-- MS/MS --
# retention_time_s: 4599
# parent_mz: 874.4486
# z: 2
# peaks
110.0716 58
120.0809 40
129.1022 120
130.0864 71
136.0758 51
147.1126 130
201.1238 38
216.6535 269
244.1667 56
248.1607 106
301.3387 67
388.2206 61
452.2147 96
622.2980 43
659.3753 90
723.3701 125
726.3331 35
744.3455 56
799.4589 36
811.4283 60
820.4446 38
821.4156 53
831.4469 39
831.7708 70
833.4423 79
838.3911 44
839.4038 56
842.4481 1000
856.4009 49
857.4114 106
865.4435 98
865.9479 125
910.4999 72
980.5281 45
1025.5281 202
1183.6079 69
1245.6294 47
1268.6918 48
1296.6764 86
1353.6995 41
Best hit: (-17.03)-QDRTLTIVDTGIGM(+15.99)TK
Certainty: 99%
Mods: cyclisation to pyroglutamate on the N-terminus and oxidation on M14 | Molecular formula: C73H126N20O27S | Theoretical neutral mass: 1746.8822 Da | Explained intensity: 67% | Bond coverage: 8 of 15 | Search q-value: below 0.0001 | Residues the ladder does not order: Q1-I7, T10-G11
Peak identities: 147.11 -> y1; 248.16 -> y2; 452.21 -> y4; 723.37 -> y7; 838.39 -> y8; 811.43 -> b7; 910.50 -> b8; 1025.53 -> b9; 1183.61 -> b11; 1296.68 -> b12; 1353.70 -> b13; 129.10 -> y1-H2O; 130.09 -> y1-NH3; 388.22 -> y4-CH4SO; 659.38 -> y7-CH4SO; 1268.69 -> a12; 842.45 -> prec-CH4SO^2+; 865.44 -> prec-H2O^2+; 865.95 -> prec-H2O^2+ iso1

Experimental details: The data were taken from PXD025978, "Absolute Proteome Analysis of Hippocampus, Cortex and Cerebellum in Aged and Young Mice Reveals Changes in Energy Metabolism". Sample source (organism): Mus musculus. Recorded for this sample: strain: C57BL/10J; extract: SDS lysate, MED FASP LysC and trypsin digest. Protease used: trypsin. Acquired on Q Exactive HF with HCD.